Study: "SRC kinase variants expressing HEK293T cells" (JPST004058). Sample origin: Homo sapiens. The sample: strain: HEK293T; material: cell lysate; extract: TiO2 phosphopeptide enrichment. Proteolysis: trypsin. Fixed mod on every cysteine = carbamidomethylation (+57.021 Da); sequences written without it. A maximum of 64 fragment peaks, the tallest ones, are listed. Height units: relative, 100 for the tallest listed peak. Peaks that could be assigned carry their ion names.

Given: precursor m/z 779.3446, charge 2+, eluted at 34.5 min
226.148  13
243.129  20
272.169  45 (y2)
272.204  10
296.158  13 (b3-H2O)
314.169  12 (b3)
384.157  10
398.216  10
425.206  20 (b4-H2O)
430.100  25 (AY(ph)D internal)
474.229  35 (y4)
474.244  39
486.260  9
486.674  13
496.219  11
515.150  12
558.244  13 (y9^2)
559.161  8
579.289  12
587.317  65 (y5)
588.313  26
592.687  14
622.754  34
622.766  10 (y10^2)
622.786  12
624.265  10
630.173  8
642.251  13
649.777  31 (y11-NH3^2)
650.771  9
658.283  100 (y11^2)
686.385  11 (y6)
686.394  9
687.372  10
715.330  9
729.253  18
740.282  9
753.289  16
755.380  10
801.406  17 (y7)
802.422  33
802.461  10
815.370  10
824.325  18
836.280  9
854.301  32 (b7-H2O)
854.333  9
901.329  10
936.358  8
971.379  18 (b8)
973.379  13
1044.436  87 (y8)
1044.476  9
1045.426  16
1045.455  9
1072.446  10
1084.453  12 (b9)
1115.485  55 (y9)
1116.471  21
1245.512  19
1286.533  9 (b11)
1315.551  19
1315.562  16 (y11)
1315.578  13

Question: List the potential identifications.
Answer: EIAEAY(ph)DVLSDPR
ID confidence: very high